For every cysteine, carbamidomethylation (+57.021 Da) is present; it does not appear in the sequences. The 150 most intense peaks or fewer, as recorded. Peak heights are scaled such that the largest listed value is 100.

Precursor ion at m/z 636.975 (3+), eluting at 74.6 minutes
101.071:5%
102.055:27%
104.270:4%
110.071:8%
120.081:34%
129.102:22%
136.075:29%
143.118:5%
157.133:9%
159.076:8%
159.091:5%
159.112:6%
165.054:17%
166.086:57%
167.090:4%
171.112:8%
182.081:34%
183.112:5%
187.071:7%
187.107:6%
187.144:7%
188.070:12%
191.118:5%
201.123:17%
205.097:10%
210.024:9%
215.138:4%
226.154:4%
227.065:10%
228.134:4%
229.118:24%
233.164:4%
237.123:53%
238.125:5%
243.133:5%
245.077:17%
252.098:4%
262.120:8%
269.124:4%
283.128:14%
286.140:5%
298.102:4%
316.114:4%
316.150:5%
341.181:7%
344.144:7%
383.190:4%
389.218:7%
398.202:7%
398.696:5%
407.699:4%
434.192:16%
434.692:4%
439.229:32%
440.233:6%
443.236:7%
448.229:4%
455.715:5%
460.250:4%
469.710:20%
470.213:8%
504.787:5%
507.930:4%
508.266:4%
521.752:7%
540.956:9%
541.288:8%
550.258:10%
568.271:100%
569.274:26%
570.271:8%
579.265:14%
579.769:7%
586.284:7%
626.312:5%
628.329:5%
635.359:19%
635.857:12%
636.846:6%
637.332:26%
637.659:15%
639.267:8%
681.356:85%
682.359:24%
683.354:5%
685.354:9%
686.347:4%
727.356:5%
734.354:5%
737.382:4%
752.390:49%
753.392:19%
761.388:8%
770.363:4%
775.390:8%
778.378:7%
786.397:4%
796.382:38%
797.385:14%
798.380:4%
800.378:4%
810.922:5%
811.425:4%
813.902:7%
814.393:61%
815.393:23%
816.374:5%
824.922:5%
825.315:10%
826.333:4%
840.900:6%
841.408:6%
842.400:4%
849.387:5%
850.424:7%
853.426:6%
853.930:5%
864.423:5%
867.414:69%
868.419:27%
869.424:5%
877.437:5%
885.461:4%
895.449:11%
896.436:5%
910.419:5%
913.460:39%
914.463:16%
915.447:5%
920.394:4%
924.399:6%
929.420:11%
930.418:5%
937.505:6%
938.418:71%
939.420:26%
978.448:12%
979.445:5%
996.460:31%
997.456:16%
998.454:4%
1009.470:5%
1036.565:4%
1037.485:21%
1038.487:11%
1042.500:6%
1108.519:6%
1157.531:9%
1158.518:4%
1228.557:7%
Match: IDGPKDTSVEDALERTY
Estimated probability: 0.99
PTMs: none
Chemical formula: C81H129N21O32
Calculated monoisotopic mass: 1907.9113 Da
Matched intensity: 57%
Cleavages seen: 14 of 16
Source protein: Large ribosomal subunit protein uL24m (MRPL24, Q96A35)
Species: Homo sapiens
Marked peaks: 568.271 [y4], 681.356 [y5], 867.414 [y7], 814.393 [b8], 752.390 [y6], 913.460 [b9], 796.382 [b8-H2O], 182.081 [y1], 439.229 [y3], 996.460 [y8], 136.075 [Imm-Y], 102.055 [Imm-E], 868.419 [y7 isotope], 569.274 [y4 isotope], 229.118 [b2], 682.359 [y5 isotope], 815.393 [b8 isotope], 753.392 [y6 isotope], 201.123 [a2], 245.077 [internal ED], 997.456 [y8 isotope], 914.463 [b9 isotope], 797.385 [b8-H2O isotope], 579.265 [b11++], 283.128 [y2], 978.448 [y8-H2O], 895.449 [b9-H2O], 227.065 [internal ED-H2O], 550.258 [y4-H2O], 1157.531 [b11], 159.076 [internal DA-CO], 398.202 [internal DGPK], 341.181 [y5++], 344.144 [internal VED], 1228.557 [b12], 521.752 [b10++], 579.769 [b11++ isotope], 187.071 [internal DA], 813.902 [b15++], 1042.500 [b10], 440.233 [y3 isotope], 187.107 [internal SV], 159.112 [internal SV-CO], 840.900 [y15++], 841.408 [y15++ isotope], 727.356 [b7], 869.424 [y7 2nd isotope], 979.445 [y8-H2O isotope], 316.150 [internal SVE], 243.133 [internal LE], 896.436 [b9-NH3], 626.312 [b6], 628.329 [internal PKDTSV], 286.140 [b3], 864.423 [b16++], 398.696 [b8-H2O++], 226.154 [internal PK], 998.454 [y8 2nd isotope], 786.397 [a8], 298.102 [internal EDA-H2O], 448.229 [b9-H2O++], 885.461 [a9], 383.190 [b4], 215.138 [internal LE-CO], 407.699 [b8++], 316.114 [internal EDA]

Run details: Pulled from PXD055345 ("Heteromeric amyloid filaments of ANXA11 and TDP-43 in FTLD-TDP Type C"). Derived from Homo sapiens. The sample: material: prefrontal cortex, sarkosyl-insoluble filament extract; clinical group: FTLD-TDP type C; extract: sarkosyl-insoluble, chymotrypsin digest; fraction: 1. Proteins were proteolysed with chymotrypsin. Spectra were acquired by HCD fragmentation; the instrument was Q Exactive Plus.